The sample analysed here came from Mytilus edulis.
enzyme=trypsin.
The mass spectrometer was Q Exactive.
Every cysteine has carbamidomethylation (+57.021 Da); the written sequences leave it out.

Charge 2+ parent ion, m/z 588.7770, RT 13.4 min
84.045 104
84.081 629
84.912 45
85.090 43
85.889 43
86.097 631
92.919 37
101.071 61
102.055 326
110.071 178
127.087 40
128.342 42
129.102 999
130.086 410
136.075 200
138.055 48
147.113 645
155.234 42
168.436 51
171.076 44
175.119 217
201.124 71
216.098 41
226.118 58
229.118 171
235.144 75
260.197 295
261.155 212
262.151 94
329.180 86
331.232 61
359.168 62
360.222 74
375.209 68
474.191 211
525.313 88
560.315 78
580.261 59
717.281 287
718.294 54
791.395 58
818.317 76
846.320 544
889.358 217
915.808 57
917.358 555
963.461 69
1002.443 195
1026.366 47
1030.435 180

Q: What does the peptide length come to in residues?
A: It has 10 residues.

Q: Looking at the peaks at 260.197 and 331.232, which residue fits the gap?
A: Gap: 71.035 | Match: alanine (A) | Residue mass: 71.037

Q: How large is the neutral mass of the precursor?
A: 1175.539 Da; that is (m/z − 1.00728) times 2.

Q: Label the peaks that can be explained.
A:
* 84.045 = imm(E-H2O)
* 84.081 = imm(K-NH3)
* 86.097 = imm(L/I)
* 102.055 = imm(E)
* 129.102 = y1-H2O
* 130.086 = y1-NH3
* 147.113 = y1
* 260.197 = y2
* 331.232 = y3
* 359.168 = b3
* 474.191 = b4
* 580.261 = p-NH3++
* 717.281 = b6
* 846.320 = b7
* 889.358 = a8
* 917.358 = b8
* 1002.443 = y9-H2O
* 1030.435 = b9

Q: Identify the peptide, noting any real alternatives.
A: RSDDNEEALK - almost certain, 99%

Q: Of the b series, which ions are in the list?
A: b3, b4, b6, b7, b8 and b9.